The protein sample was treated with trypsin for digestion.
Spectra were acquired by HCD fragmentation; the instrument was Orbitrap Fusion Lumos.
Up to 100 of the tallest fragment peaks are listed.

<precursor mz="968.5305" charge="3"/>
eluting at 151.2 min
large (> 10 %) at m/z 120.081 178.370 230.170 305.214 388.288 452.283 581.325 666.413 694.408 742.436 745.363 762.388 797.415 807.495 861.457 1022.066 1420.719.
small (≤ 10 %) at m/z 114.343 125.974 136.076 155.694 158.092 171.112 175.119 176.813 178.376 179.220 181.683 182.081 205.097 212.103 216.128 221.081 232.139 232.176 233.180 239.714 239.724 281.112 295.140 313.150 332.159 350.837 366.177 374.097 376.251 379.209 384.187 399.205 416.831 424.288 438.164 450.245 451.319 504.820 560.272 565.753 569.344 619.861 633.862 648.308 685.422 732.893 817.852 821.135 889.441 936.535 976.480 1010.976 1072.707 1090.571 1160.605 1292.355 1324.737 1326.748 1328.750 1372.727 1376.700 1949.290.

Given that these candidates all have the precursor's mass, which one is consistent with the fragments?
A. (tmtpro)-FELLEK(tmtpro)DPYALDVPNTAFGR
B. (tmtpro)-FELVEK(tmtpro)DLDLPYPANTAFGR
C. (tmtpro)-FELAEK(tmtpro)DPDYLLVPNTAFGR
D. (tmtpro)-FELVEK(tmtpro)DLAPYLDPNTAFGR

The answer is (tmtpro)-FELLEK(tmtpro)DPYALDVPNTAFGR, option A. How many b and y ions match? 16 for A, 7 for B, 10 for C and 8 for D.

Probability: 99%
Fragment ions: [(120.081, "imm(F)"), (136.076, "imm(Y)"), (158.092, "y1-NH3"), (175.119, "y1"), (205.097, "int FG"), (212.103, "int PN"), (232.139, "y2"), (295.140, "int PNT-H2O"), (305.214, "whole tag"), (313.150, "int PNT"), (332.159, "int PYA"), (379.209, "y3"), (384.187, "int PNTA"), (424.288, "a1"), (450.245, "y4"), (452.283, "b1"), (560.272, "int PYALD"), (581.325, "b2"), (648.308, "y6-NH3"), (666.413, "a3"), (694.408, "b3"), (742.436, "b7 2+"), (745.363, "y7-NH3"), (762.388, "y7"), (807.495, "b4"), (861.457, "y8"), (936.535, "b5"), (976.480, "y9"), (1022.066, "b12 2+"), (1160.605, "y11"), (1420.719, "y13")]